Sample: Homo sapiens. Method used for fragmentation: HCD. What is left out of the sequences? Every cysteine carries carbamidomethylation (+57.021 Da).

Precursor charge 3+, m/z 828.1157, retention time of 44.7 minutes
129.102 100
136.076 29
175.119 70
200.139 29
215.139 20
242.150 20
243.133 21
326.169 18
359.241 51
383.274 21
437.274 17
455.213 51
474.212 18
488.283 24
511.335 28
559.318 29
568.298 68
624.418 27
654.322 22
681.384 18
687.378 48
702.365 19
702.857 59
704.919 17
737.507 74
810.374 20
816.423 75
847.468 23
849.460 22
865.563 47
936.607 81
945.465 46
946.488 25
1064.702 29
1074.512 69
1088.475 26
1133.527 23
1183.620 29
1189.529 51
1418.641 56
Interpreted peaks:
175.12,y1
200.14,int AK
242.15,int LQ
359.24,y3
383.27,b3
488.28,y4
511.34,b4
559.32,y5
624.42,b5
687.38,y6
704.92,b12²⁺
737.51,b6
816.42,y7
865.56,b7
936.61,b8
945.47,y8
1064.70,b9
1074.51,y9
1189.53,y10
1418.64,y12
Best hit: RLLQLLQAKTQDEEEQAEALR
ID confidence: 99%
Molecular formula: C105H180N32O37
Calculated mass: 2481.3187 Da
Precursor mass error: +2.6 ppm
Matched intensity: 59%
Bonds covered: 16 of 20
Protein match: DNA repair protein RAD51 homolog 4 (RAD51D, O75771)
Residues: 145-165
Protein's organism: Homo sapiens
Observed mass: 2481.325 Da
Stretches of unproven order: R1-L3, T10-Q11, A19-L20